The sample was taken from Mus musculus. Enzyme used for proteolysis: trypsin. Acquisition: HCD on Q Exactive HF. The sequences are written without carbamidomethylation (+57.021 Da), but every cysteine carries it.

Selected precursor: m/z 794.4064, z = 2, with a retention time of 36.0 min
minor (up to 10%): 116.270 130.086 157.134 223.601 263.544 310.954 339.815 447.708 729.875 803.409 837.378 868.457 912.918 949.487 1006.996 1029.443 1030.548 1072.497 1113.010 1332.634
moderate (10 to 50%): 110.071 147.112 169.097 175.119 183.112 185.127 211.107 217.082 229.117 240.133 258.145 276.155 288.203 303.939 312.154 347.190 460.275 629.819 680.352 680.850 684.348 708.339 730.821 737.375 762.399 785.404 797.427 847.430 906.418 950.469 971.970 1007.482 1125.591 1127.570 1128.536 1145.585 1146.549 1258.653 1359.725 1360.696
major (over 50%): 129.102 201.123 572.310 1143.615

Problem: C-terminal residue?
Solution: Residue: lysine (K).

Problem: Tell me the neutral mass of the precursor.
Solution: That works out to 1586.798 Da: (m/z − 1.00728) × 2.

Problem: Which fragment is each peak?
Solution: 147.112 is y1 +K, 276.155 is y2 +E, 347.190 is y3 +A, 460.275 is y4 +L, 847.430 is y7 +CNL, 1143.615 is y10 +PAK, 572.310 is y10^2, 1258.653 is y11 +D, 629.819 is y11^2, 680.352 is y12^2 +T, 729.875 is y13^2 +V, 229.117 is b2 +EV, 1128.536 is b10, 129.102 is y1-18, 130.086 is y1-17, 258.145 is y2-18, 1125.591 is y10-18, 211.107 is b2-18, 312.154 is b3-18, 201.123 is a2, 785.404 is precursor-18^2, 157.134 is internal-LA-28, 169.097 is internal-PA, 185.127 is internal-LA, 217.082 is internal-TD, 684.348 is internal-PAKCNL, 680.850 is y12^2 13C

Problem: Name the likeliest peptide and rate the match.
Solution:
* EVTDPAKCNLLAEK (prob. 0.99)